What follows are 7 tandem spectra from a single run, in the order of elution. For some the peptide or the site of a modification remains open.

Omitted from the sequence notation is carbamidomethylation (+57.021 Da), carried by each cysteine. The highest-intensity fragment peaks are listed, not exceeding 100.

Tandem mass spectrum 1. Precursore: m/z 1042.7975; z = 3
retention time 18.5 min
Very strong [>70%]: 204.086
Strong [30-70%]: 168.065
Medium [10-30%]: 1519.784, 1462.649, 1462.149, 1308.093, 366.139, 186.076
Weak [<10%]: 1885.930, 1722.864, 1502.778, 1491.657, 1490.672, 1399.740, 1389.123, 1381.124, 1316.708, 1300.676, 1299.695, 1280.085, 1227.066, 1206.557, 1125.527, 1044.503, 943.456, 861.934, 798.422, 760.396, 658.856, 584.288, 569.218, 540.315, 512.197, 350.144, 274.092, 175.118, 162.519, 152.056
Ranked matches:
#1 KLN[+1809.6661]YTLSQGHR, probability 90%
Molecular formula: C127H208N24O66 | Theoretical neutral mass: 3125.3658 Da | Neutral mass: 3125.371 Da | Order not shown by the fragments: K1-Y4, T5-L6, S7-H10
What each peak is:
168.065  HexNAc-2H2O oxonium
175.118  y1
186.076  HexNAc-H2O oxonium
204.086  HexNAc oxonium
366.139  HexHexNAc oxonium
512.197  HexHexNAcFuc oxonium
584.288  y5
658.856  Y0++
760.396  Y1++
798.422  y7
861.934  Y2++
1316.708  Y0
1519.784  Y1
1722.864  Y2

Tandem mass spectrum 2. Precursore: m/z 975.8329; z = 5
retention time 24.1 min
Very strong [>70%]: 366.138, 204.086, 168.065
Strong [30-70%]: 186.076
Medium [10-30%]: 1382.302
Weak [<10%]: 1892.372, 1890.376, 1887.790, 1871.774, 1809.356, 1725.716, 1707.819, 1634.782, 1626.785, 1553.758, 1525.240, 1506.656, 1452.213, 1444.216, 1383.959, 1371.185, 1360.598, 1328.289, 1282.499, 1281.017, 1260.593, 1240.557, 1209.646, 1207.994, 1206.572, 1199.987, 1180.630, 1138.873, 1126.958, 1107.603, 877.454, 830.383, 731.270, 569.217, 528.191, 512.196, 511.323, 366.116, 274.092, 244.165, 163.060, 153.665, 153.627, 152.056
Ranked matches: no reliable match
Neutral mass: 4874.128 Da

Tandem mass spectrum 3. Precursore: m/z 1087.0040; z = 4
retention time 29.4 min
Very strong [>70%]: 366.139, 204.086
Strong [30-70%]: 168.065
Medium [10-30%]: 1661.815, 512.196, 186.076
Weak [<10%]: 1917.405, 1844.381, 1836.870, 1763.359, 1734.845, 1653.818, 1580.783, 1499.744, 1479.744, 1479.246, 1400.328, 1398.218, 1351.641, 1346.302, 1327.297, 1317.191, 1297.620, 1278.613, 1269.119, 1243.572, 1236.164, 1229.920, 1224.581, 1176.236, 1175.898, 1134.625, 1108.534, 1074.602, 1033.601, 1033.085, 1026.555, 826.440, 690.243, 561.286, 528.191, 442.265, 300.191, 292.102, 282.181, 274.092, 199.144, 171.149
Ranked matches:
#1 VVTVAALGTNISIHKDEIGK with an N-glycan of about 2280 Da, composition not settled, probability 90%
Neutral mass: 4343.987 Da
What each peak is:
168.065  HexNAc-2H2O oxonium
171.149  a2
186.076  HexNAc-H2O oxonium
199.144  b2
204.086  HexNAc oxonium
282.181  b3-H2O
300.191  b3
366.139  HexHexNAc oxonium
512.196  HexHexNAcFuc oxonium
528.191  Hex2HexNAc oxonium
561.286  y5
826.440  y7
1026.555  y9
1033.085  Y0++
1134.625  Y1++
1236.164  Y2++
1317.191  Y3++
1398.218  Y4++
1479.246  Y5++
1479.744  Y5++ 13C

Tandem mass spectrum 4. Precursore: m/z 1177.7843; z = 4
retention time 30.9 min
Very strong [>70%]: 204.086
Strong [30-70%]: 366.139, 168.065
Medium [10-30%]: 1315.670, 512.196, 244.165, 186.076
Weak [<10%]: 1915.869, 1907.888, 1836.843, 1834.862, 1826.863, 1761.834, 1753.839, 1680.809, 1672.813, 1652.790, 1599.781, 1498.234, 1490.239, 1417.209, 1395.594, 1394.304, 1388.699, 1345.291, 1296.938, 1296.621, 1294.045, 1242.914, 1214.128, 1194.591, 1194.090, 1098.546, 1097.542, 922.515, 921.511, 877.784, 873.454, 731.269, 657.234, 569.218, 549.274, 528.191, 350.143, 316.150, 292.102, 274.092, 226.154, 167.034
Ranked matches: unknown
Neutral mass: 4707.108 Da

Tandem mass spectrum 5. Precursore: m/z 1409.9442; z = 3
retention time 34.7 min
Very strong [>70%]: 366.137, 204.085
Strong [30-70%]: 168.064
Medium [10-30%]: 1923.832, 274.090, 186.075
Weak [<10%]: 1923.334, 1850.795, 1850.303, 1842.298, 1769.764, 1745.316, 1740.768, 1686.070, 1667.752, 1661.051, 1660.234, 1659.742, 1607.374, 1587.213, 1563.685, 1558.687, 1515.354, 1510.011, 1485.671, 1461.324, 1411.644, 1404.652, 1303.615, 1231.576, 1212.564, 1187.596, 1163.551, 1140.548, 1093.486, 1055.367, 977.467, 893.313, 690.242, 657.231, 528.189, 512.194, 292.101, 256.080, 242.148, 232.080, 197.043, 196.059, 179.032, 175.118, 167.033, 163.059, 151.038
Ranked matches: not identified
Neutral mass: 4226.811 Da

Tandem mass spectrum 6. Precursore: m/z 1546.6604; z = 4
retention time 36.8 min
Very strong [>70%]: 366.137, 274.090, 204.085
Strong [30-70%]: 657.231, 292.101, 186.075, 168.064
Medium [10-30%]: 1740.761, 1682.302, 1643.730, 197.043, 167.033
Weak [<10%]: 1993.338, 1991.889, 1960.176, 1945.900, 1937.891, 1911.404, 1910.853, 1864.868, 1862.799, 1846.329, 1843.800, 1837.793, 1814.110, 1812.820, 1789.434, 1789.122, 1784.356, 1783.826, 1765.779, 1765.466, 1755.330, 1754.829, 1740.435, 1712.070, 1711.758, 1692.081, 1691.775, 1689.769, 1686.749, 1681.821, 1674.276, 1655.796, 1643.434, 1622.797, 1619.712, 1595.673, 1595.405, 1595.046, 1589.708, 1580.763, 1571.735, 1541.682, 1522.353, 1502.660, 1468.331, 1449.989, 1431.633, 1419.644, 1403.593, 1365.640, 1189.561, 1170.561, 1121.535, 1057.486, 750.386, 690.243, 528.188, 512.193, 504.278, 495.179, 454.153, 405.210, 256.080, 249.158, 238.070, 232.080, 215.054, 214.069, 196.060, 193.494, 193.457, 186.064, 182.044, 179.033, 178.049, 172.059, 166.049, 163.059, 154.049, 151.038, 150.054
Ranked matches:
#1 YIQVVYLHNNNISVVGSSDFCPPGHNTK carrying about 3024 Da of N-glycan of unsettled composition, probability 90%
Neutral mass: 6182.612 Da
What each peak is:
168.064  HexNAc-2H2O oxonium
186.075  HexNAc-H2O oxonium
204.085  HexNAc oxonium
249.158  a2
274.090  NeuAc-H2O oxonium
292.101  NeuAc oxonium
366.137  HexHexNAc oxonium
405.210  b3
504.278  b4
512.193  HexHexNAcFuc oxonium
528.188  Hex2HexNAc oxonium
657.231  HexHexNAcNeuAc oxonium
750.386  y7
1057.486  y9
1121.535  Y1+++
1403.593  y13
1502.660  y14
1754.829  Y1+Fuc++
1755.330  Y1+Fuc++ 13C
1783.826  y17-H2O

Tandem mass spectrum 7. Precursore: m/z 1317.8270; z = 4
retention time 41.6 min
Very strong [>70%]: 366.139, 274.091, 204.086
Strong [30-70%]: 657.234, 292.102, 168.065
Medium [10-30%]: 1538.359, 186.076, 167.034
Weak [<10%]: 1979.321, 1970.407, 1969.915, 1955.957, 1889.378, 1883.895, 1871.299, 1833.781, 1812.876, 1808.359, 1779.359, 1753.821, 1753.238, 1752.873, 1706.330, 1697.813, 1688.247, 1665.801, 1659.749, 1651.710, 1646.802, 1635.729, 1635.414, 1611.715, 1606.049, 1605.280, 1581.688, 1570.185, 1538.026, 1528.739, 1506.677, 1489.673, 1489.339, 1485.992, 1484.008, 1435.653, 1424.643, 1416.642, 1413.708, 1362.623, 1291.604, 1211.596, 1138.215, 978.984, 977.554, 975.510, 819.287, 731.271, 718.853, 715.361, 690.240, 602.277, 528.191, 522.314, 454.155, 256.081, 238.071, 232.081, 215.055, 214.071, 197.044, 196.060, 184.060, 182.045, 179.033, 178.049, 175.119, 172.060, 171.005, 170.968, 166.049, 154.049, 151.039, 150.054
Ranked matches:
#1 IN[+2059.7349]GTQICPNDLVAFHDFSSDLENVPHLR, probability 90%
Molecular formula: C219H343N45O102S | Theoretical neutral mass: 5267.2757 Da | Neutral mass: 5267.279 Da | Order not shown by the fragments: I1-I6, P8-V12, F17-D20, L21-V24, P25-L27
What each peak is:
168.065  HexNAc-2H2O oxonium
175.119  y1
186.076  HexNAc-H2O oxonium
204.086  HexNAc oxonium
274.091  NeuAc-H2O oxonium
292.102  NeuAc oxonium
366.139  HexHexNAc oxonium
522.314  y4
528.191  Hex2HexNAc oxonium
657.234  HexHexNAcNeuAc oxonium
977.554  y8
1211.596  y21++
1291.604  y22++
1413.708  y12
1528.739  y13
1665.801  y14
1706.330  Y1++
1779.359  Y1+Fuc++
1812.876  y15
1883.895  y16
1969.915  Y4++
1970.407  Y4++ 13C

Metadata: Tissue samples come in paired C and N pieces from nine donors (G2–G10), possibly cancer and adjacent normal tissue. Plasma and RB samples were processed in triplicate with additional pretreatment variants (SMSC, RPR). Digested with trypsin. For these spectra the fragmentation method was HCD.